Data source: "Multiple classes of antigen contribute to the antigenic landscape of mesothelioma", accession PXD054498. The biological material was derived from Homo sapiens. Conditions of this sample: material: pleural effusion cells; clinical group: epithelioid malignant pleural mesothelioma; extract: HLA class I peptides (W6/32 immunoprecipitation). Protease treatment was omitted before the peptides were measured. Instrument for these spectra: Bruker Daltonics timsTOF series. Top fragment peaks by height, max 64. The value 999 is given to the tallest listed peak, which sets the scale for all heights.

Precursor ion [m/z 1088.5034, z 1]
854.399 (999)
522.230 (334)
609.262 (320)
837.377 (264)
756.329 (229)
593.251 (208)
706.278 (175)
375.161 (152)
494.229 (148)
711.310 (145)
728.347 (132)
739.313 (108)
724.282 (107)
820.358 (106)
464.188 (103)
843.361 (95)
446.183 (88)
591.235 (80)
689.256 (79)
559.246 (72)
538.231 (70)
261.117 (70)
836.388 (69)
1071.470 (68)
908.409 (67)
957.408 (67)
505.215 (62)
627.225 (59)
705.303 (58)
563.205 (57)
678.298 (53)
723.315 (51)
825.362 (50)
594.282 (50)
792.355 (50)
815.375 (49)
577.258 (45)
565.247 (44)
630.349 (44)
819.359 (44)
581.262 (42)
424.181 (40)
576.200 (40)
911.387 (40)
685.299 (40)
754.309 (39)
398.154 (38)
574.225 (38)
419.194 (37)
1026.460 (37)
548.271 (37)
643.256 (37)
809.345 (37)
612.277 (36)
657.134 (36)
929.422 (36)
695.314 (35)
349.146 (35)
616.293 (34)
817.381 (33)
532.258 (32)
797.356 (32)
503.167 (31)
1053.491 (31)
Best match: AYPYNFSNL
Estimated confidence: 0.98
PTMs: none
Matched intensity: 50%
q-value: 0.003
From protein: Zinc finger and BTB domain-containing protein 4 (ZBTB4, Q9P1Z0)
Protein positions: 933-941
Taxon: Homo sapiens
Neutral mass: 1087.496 Da
Order taken from the database: A1-Y2, P3-Y4
Assigned peaks:
854.399 (999) y7
522.230 (334) internal PYNF
609.262 (320) b5
837.377 (264) y7-17
756.329 (229) b6
593.251 (208) ?
706.278 (175) ?
375.161 (152) internal PYN
494.229 (148) ?
711.310 (145) ?
728.347 (132) ?
739.313 (108) ?
724.282 (107) ?
820.358 (106) ?
464.188 (103) ?
843.361 (95) b7
446.183 (88) ?
591.235 (80) ?
689.256 (79) ?
559.246 (72) ?
538.231 (70) internal YPYN
261.117 (70) internal YP
836.388 (69) y7-18
1071.470 (68) p-17
908.409 (67) ?
957.408 (67) b8
505.215 (62) ?
627.225 (59) ?
705.303 (58) ?
563.205 (57) ?
678.298 (53) ?
723.315 (51) ?
825.362 (50) ?
594.282 (50) y5
792.355 (50) ?
815.375 (49) a7
577.258 (45) y5-17
565.247 (44) ?
630.349 (44) ?
819.359 (44) ?
581.262 (42) a5
424.181 (40) internal YPY
576.200 (40) ?
911.387 (40) ?
685.299 (40) ?
754.309 (39) ?
398.154 (38) ?
574.225 (38) ?
419.194 (37) ?
1026.460 (37) ?
548.271 (37) ?
643.256 (37) ?
809.345 (37) ?
612.277 (36) ?
657.134 (36) ?
929.422 (36) ?
695.314 (35) ?
349.146 (35) internal NFS
616.293 (34) ?
817.381 (33) ?
532.258 (32) ?
797.356 (32) ?
503.167 (31) ?
1053.491 (31) ?